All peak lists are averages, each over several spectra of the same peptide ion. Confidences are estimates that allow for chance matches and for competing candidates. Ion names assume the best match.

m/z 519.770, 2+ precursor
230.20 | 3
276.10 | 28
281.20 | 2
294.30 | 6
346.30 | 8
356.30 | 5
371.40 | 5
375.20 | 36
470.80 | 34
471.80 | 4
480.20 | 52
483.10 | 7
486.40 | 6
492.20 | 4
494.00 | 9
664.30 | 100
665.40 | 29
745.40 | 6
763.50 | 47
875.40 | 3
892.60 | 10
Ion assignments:
- y2 +M(+15.99)K, 294.30
- y4 +SV, 480.20
- y6 +AL, 664.30
- y7 +V, 763.50
- b2 +M(+15.99)Q, 276.10
- b3 +V, 375.20
- b8, 892.60
- b8-NH3, 875.40
- y6 isotope, 665.40
Plausible peptides:
  M(+15.99)QVALSVM(+15.99)K [99%]
Modified residues: oxidation on M1 and oxidation on M8
Chemical formula: C43H79N11O14S2
Theoretical neutral mass: 1037.5249 Da
Share of listed intensity explained: 77%
From protein: Lipopolysaccharide export system permease protein LptG (lptG, P0ADC6)
Position in protein: 100-108
Organism: Escherichia coli

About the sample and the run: Origin (species): Escherichia coli. Which fragmentation method? CID. Fragment masses are of low resolution, good to about 0.5 m/z.